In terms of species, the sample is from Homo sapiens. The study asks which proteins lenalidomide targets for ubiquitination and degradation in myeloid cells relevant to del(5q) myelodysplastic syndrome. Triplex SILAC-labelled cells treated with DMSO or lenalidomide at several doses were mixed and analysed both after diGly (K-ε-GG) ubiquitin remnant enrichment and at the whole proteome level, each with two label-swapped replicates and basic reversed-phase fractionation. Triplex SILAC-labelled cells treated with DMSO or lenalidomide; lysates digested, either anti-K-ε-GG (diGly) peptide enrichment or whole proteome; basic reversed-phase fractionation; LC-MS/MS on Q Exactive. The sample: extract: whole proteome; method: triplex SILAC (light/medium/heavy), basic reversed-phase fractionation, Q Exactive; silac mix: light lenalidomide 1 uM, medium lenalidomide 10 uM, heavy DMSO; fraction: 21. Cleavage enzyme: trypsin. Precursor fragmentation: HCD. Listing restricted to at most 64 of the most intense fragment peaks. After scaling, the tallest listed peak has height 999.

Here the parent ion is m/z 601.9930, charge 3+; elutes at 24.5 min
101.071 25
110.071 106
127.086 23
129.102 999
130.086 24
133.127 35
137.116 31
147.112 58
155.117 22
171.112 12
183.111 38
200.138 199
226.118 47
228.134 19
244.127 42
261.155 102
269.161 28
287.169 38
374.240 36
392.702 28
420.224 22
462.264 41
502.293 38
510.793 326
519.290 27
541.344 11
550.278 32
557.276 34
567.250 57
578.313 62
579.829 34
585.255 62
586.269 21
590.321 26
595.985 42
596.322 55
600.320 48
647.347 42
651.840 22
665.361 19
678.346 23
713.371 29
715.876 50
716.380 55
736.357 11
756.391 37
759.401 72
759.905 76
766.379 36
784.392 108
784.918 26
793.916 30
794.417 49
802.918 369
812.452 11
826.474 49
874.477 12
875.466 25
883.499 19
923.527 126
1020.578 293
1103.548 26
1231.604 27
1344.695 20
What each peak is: [(129.10, "y1-18"), (802.92, "y16(2+)"), (510.79, "y10(2+)"), (1020.58, "y10"), (200.14, "b2"), (923.53, "y9"), (784.39, "b8"), (110.07, "H immonium"), (261.16, "y2"), (759.91, "y15(2+)+i"), (759.40, "y15(2+)"), (578.31, "y17(3+)"), (147.11, "y1"), (716.38, "b15(2+)+i"), (596.32, "prec-17(3+)"), (715.88, "b15(2+)"), (826.47, "y8"), (794.42, "y16-18(2+)+i"), (226.12, "internal GPA"), (244.13, "y2-17"), (595.99, "prec-18(3+)"), (462.26, "y9(2+)"), (183.11, "b2-17"), (502.29, "y4"), (287.17, "b3"), (756.39, "a8"), (374.24, "y3"), (766.38, "b8-18"), (793.92, "y16-18(2+)"), (269.16, "b3-18"), (392.70, "b8(2+)"), (519.29, "internal PPGPAV"), (101.07, "Q immonium"), (130.09, "y1-17"), (651.84, "b14(2+)"), (420.22, "internal PPGPA"), (665.36, "y13(2+)"), (228.13, "internal VQ"), (171.11, "internal AV")]
Sequences that fit:
- AKSSTATHPPGPAVQLNK | 0.99
Modifications: none
Formula: C78H130N24O25
Calculated monoisotopic mass: 1802.9639 Da
Precursor mass error: -3.7 ppm
Backbone bonds with an ion: 11 of 17
Protein: Ribosomal RNA processing protein 1 homolog B (RRP1B, Q14684)
Taxon: Homo sapiens
Observed mass: 1802.957 Da
Order not fixed by the main ion series: S4-T5, A6-H8, G11-V14